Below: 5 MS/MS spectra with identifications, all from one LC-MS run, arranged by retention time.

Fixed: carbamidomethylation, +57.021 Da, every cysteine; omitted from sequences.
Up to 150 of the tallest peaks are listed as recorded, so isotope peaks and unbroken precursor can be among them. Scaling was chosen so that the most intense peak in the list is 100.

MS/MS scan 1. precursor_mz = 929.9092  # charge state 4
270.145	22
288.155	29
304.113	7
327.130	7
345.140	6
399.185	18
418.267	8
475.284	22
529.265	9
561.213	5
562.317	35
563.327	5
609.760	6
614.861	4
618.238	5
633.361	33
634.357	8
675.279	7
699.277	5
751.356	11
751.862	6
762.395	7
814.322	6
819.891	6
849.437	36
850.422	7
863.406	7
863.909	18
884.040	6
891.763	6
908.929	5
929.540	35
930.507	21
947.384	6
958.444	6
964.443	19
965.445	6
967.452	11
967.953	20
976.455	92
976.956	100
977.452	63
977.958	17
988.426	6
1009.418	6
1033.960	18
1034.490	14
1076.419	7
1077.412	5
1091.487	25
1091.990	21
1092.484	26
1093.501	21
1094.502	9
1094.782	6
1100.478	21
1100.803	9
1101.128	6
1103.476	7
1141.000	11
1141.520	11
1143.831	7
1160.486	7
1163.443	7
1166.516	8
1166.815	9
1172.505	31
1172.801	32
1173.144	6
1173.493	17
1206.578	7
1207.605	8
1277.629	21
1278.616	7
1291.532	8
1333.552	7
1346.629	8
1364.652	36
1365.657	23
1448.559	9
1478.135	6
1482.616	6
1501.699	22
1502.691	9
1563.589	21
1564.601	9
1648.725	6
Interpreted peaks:
270.145 → b3-H2O
288.155 → b3
304.113 → internal-SES
327.130 → internal-ESQ-H2O
345.140 → internal-ESQ
399.185 → b4-H2O
418.267 → y4
475.284 → y5
562.317 → y6
633.361 → y7
751.356 → y15++
751.862 → y15++ M+1
762.395 → y8
819.891 → y16++
849.437 → y9
863.406 → y17++
863.909 → y17++ M+1
964.443 → y10
965.445 → y10 M+1
967.452 → y19-H2O++
967.953 → y19-NH3++
976.455 → y19++
976.956 → y19++ M+1
977.452 → y19++ M+2
977.958 → y19++ M+3
1033.960 → y20++
1091.487 → y21++
1091.990 → y21++ M+1
1092.484 → y21++ M+2
1093.501 → y11
1094.502 → y11 M+1
1141.000 → y22++
1206.578 → y12
1277.629 → y13
1346.629 → y14-H2O
1364.652 → y14
1365.657 → y14 M+1
1501.699 → y15
1502.691 → y15 M+1
Suggested sequence: SLSESQEDEKDDAVDDPESHHSALEDSEASGGLTK at M+2 (prob. 90%); SLSESQ(deam)EDEKDDAVDDPESHHSALEDSEASGGLTK at M+1 (prob. 5%)
The 1 Da shift has two readings: isotope or deamidation.
Calculated mass: 3713.5936 Da | Cleavages seen: 19 of 34

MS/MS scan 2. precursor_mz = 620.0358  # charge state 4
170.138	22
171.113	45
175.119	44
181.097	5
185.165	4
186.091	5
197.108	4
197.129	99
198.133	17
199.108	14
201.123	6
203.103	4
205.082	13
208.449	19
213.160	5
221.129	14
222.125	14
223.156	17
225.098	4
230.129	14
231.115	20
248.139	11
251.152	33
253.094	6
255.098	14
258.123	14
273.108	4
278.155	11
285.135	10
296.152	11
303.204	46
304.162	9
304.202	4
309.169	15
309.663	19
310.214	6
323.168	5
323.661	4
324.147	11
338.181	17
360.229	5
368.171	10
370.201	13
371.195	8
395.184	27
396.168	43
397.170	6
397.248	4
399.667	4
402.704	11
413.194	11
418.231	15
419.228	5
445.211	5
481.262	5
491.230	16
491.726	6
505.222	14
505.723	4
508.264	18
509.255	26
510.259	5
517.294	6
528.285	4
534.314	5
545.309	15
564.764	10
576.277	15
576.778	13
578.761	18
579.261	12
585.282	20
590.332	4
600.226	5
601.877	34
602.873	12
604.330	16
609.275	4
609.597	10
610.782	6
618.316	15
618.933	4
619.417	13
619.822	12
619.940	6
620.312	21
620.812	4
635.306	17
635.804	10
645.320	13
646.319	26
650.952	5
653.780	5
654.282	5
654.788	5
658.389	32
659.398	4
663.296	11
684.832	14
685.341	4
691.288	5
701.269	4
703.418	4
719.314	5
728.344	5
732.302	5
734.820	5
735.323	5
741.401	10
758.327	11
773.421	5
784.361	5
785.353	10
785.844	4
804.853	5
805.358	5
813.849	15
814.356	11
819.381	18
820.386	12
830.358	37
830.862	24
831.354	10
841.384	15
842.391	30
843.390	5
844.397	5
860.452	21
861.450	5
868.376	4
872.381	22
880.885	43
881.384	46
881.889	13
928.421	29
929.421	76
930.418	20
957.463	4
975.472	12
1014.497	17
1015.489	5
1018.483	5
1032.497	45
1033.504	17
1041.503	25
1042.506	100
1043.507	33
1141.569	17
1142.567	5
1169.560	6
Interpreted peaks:
248.139 → a2
258.123 → b2-H2O
303.204 → y3
323.168 → b5-H2O++
323.661 → b5-NH3++
371.195 → y7++
395.184 → b3-H2O
396.168 → b3-NH3
397.170 → b3-NH3 M+1
413.194 → b3
418.231 → y4
445.211 → b7-NH3++
508.264 → b4-H2O
509.255 → b4-NH3
510.259 → b4-NH3 M+1
517.294 → y5
576.277 → y11++
576.778 → y11++ M+1
604.330 → y6
645.320 → b5-H2O
646.319 → b5-NH3
653.780 → b11-H2O++
654.282 → b11-H2O++ M+1
654.788 → b11-H2O++ M+2
734.820 → y14++
735.323 → y14++ M+1
741.401 → y7
785.353 → y15++
804.853 → y16-H2O++
805.358 → y16-H2O++ M+1
813.849 → y16++
814.356 → y16++ M+1
957.463 → y9
1014.497 → y10
Suggested sequence: QFHLHWGTSDDHGSEHSVDGVK at M+2 (prob. 99%)
Calculated mass: 2474.0999 Da | Cleavages seen: 12 of 21

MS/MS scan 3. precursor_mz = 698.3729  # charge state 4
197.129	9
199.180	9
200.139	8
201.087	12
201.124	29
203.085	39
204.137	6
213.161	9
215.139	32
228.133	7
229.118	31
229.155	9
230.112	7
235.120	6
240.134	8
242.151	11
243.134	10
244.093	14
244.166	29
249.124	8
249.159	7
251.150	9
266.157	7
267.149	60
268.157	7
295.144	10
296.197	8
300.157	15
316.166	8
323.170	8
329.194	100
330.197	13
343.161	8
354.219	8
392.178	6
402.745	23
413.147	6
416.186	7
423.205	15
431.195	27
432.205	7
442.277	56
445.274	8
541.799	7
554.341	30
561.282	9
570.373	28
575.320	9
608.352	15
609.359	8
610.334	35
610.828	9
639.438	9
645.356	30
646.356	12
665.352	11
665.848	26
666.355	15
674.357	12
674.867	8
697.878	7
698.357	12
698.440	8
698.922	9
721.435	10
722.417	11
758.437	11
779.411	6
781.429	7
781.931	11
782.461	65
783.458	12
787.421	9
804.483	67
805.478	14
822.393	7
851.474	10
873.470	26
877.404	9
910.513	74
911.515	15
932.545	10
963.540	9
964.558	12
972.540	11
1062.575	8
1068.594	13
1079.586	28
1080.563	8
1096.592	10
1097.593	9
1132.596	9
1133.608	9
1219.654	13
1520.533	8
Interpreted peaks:
197.129 → internal-TI-H2O
200.139 → internal-LN-CO
201.087 → internal-AE
201.124 → internal-LD-CO
215.139 → internal-TI
228.133 → internal-LN
229.118 → internal-LD
235.120 → internal-PH
242.151 → internal-IQ
244.093 → internal-DQ
329.194 → y3
330.197 → y3 M+1
343.161 → internal-NLD
354.219 → y6++
402.745 → y7++
442.277 → y4
554.341 → b5
570.373 → y5
610.334 → y11++
665.352 → y12-H2O++
665.848 → y12-NH3++
666.355 → y12-NH3++ M+1
674.357 → y12++
697.878 → prec++++
781.429 → y14++
781.931 → y14++ M+1
782.461 → b7
783.458 → b7 M+1
804.483 → y7
910.513 → b8
911.515 → b8 M+1
932.545 → y8
1068.594 → a9
1096.592 → b9
1097.593 → b9 M+1
1219.654 → y11
Suggested sequence: RLGLNLDQWMTIQSAEQPHKIPGR at M+2 (prob. 98%)
Calculated mass: 2787.4603 Da | Cleavages seen: 13 of 23

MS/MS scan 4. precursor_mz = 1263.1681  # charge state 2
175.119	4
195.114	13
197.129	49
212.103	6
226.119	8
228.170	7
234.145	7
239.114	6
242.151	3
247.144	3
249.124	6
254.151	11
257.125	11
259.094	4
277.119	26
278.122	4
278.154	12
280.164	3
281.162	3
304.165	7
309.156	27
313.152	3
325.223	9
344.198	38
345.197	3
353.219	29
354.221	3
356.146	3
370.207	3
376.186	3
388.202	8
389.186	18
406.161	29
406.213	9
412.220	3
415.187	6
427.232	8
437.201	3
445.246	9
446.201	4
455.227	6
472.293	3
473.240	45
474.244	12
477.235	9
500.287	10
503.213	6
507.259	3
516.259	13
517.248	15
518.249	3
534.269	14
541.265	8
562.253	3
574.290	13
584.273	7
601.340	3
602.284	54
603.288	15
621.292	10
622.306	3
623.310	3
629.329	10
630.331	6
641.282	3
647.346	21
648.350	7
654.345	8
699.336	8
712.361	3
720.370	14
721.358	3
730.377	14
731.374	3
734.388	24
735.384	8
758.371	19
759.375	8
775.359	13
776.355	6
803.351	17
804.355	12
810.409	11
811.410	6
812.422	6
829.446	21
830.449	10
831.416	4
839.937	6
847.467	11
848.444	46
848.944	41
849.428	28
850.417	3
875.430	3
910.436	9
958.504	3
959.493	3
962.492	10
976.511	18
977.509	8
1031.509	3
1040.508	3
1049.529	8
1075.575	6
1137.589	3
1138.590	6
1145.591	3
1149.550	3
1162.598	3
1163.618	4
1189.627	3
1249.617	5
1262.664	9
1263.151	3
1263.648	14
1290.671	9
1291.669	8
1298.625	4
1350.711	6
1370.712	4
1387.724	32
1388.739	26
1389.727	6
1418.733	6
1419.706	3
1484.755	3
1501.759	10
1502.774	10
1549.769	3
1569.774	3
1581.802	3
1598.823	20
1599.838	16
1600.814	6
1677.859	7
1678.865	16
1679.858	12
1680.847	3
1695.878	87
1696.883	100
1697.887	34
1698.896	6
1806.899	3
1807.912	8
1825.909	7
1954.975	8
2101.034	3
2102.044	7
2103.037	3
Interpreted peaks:
228.170 → b2
278.154 → y2
309.156 → internal-PPN
313.152 → internal-NPT
325.223 → b3
344.198 → internal-PVF
356.146 → internal-EEP
370.207 → internal-LQQ
376.186 → internal-VFE
388.202 → y3-H2O
389.186 → y3-NH3
406.161 → internal-FEE
406.213 → y3
412.220 → internal-PTNV
472.293 → internal-KPVF
473.240 → internal-PVFE
474.244 → internal-PVFE M+1
503.213 → internal-FEEP
507.259 → internal-PPNPT
516.259 → y4-H2O
517.248 → y4-NH3
518.249 → y4-NH3 M+1
534.269 → y4
541.265 → internal-PTNVE
602.284 → internal-PVFEE
603.288 → internal-PVFEE M+1
647.346 → y5
648.350 → y5 M+1
654.345 → internal-PTNVEL
699.336 → internal-PVFEEP
734.388 → y6
812.422 → b7-NH3
829.446 → b7
830.449 → b7 M+1
839.937 → y15-NH3++
847.467 → y7
848.444 → y15++
848.944 → y15++ M+1
958.504 → y8-H2O
959.493 → y8-NH3
976.511 → y8
977.509 → y8 M+1
1075.575 → y9
1137.589 → b10
1138.590 → b10 M+1
1189.627 → y10
1262.664 → prec++
1290.671 → y11
1291.669 → y11 M+1
1370.712 → y12-NH3
1387.724 → y12
1388.739 → y12 M+1
1484.755 → y13-NH3
1501.759 → y13
1502.774 → y13 M+1
1581.802 → y14-NH3
1598.823 → y14
1599.838 → y14 M+1
1677.859 → b15
1678.865 → y15-NH3
1679.858 → y15-NH3 M+1
1695.878 → y15
1696.883 → y15 M+1
1697.887 → y15 M+2
1698.896 → y15 M+3
1806.899 → y16-H2O
1807.912 → y16-NH3
2101.034 → y18
2102.044 → b19-NH3
2103.037 → b19-NH3 M+1
Suggested sequence: VKPVFEEPPNPTNVELSLQQMK at M+1 (prob. 99%)
Calculated mass: 2523.3043 Da | Cleavages seen: 17 of 21

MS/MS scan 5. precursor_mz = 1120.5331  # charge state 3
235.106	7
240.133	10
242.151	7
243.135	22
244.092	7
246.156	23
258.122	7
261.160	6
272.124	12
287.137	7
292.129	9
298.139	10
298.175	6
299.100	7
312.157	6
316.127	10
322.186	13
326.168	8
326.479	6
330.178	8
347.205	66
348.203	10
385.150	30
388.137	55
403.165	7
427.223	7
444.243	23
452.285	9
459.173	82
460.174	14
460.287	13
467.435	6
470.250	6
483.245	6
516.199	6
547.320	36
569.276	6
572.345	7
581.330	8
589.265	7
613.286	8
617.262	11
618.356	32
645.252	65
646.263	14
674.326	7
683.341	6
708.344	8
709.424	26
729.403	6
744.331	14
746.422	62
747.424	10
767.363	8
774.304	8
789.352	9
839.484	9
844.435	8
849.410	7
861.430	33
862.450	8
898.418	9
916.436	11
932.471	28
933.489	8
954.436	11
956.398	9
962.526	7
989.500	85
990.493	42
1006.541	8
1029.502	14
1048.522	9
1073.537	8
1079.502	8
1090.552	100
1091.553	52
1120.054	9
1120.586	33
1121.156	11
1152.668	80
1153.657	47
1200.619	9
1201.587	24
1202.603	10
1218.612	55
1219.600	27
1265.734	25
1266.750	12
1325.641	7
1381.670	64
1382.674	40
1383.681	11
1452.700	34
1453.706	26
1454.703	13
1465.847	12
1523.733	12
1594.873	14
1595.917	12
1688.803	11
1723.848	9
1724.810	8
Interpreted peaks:
235.106 → internal-AY
242.151 → internal-ALG
243.135 → b2
244.092 → internal-DQ
246.156 → y2
272.124 → internal-AAE
287.137 → internal-QTG
292.129 → internal-YQ
326.168 → b3-H2O
330.178 → y3-NH3
347.205 → y3
403.165 → internal-EMAA
427.223 → b4-H2O
460.287 → y4
547.320 → y5
613.286 → b5-H2O
618.356 → y6
729.403 → y7-NH3
744.331 → b6-H2O
746.422 → y7
747.424 → y7 M+1
861.430 → y8
916.436 → b8-H2O
932.471 → y9
954.436 → y19-H2O++
989.500 → y10
1029.502 → b9-H2O
1073.537 → y11-NH3
1090.552 → y11
1091.553 → y11 M+1
1200.619 → y12-H2O
1201.587 → y12-NH3
1218.612 → y12
1381.670 → y13
1382.674 → y13 M+1
1383.681 → y13 M+2
1452.700 → y14
1453.706 → y14 M+1
1454.703 → y14 M+2
1523.733 → y15
1688.803 → b16-H2O
1723.848 → y17
Suggested sequence: LETTWMTALGLSEMAAEAAYQTGADQASITAR at M+1 (prob. 98%)
Calculated mass: 3357.5857 Da | Cleavages seen: 16 of 31

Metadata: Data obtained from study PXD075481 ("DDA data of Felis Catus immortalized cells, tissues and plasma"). Sample organism: Felis catus. Experimental condition: material: brain tissue; health: healthy. The digest was prepared with trypsin. Instrument = Q Exactive HF; fragmentation = HCD.